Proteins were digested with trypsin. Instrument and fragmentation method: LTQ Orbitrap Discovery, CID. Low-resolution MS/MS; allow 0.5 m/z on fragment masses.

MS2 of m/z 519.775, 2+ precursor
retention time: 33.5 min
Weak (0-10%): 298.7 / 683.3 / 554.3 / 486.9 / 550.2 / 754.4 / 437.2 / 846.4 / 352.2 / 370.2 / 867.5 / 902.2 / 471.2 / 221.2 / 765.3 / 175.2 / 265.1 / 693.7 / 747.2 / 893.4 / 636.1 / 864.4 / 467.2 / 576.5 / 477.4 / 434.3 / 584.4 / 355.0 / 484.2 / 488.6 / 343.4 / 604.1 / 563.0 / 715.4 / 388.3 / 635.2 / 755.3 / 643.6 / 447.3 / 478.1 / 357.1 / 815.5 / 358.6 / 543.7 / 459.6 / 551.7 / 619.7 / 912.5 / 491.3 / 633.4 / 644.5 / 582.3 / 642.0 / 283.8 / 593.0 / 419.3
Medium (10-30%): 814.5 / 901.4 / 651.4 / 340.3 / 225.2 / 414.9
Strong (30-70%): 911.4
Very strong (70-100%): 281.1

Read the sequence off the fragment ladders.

The precursor m/z of 519.775 at charge 2+ translates to a neutral mass of 1037.535 Da.

Beginning at water plus a proton (19.018), read the y ions from the C-terminus:
y1 175.2: +156.2 = R
y3 437.2: +262.0 = a mass that would fit D + F, or D + M(+15.99), or M + M, or V + Y
y4 550.2: +113.0 = L/I
y5 651.4: +101.2 = T
y6 814.5: +163.1 = Y
y7 901.4: +86.9 = S
Remainder from the last y ion to MH+: 137.1 = H

b ions: N-terminus first, starting mass one proton (1.007):
b2 225.2: +224.2 = a mass that would fit H + S
b? 765.3: +540.1 = an unread stretch
b? 864.4: +99.1 = V
Between the last b ion and the whole peptide (MH+ - H2O): 156.1 = R

Between the cleavages of b 765.3 and y 437.2, by the precursor mass: 162.9 = Y

The assignment is HSYTIYVR, and calculation gives its mass as 1037.529 Da. The steps do not tell L from I, so the letters chosen there are not shown by the ladders.

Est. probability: 99%
Peak assignments: 175.2 y1, 225.2 b2, 370.2 b3-18, 437.2 y3, 471.2 b4-18, 550.2 y4, 633.4 y5-18, 651.4 y5, 765.3 b6, 814.5 y6, 815.5 y6 13C, 846.4 b7-18, 864.4 b7, 901.4 y7, 902.2 y7 13C